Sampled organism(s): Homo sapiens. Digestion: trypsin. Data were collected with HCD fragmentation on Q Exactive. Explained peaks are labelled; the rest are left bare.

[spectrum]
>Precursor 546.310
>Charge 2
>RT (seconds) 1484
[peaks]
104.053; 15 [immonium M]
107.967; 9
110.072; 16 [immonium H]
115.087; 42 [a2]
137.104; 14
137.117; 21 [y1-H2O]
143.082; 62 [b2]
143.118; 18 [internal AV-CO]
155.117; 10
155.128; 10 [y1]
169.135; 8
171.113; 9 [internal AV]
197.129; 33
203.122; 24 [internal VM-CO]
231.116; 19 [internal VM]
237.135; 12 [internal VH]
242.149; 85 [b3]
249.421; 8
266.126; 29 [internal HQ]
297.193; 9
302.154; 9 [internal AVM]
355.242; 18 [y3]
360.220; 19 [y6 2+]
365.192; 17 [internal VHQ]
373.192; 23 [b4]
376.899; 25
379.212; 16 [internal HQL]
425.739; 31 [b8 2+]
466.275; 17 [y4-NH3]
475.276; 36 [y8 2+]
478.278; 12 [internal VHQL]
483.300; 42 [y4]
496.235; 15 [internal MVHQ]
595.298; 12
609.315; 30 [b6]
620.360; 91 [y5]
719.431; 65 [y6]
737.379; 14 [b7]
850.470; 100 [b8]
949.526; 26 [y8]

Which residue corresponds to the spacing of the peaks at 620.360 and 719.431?
The spacing comes out at 99.071. That corresponds to valine (V), residue mass 99.068.

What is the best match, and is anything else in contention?
AAVMVHQLSK(+8)
Posterior probability: 0.99
Alternative assignments: nothing close

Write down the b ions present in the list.
b2, b3, b4, b6, b7 and b8.

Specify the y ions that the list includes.
y1, y3, y4, y5, y6 and y8.

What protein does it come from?
Catenin beta-1 (CTNNB1, P35222), residues 171 to 180.

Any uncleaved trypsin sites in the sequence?
The peptide contains none.